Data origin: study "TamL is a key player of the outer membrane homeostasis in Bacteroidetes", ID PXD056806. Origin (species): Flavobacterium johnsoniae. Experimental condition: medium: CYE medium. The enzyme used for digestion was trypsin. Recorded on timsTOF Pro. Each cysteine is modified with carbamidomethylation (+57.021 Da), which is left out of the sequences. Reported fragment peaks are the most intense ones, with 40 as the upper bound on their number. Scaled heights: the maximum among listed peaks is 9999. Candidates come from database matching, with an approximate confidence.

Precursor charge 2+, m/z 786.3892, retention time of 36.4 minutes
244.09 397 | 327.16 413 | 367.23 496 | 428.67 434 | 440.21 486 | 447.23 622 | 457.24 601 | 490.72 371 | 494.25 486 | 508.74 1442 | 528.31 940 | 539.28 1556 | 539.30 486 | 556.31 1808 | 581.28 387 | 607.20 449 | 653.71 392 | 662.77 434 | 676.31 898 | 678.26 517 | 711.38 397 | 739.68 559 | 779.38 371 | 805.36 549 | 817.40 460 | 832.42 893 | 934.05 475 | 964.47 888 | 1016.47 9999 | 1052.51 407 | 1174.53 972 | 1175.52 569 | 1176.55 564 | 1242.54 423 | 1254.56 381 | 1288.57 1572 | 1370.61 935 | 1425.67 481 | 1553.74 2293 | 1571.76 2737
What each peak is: 805.36 [y7]; 1016.47 [y10]; 508.74 [y10++]; 1174.53 [y12]; 1288.57 [y13]; 556.31 [b6]; 1425.67 [b15]; 1370.61 [y14-NH3]; 539.28 [b6-NH3]; 528.31 [a6]; 1571.76 [parent]
Plausible peptides:
1. ALVNGTPGGTSSYGYK | 90%
Elemental formula: C69H106N18O24; Calculated monoisotopic mass: 1570.7627 Da; Explained intensity: 58%; Cleavages seen: 5 of 15; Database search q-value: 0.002; Precursor neutral mass: 1570.764 Da; Cleavage: one end was not made by the enzyme; Residues whose order the peaks leave open: A1-V3, G5-T6, P7-G9, T10-Y15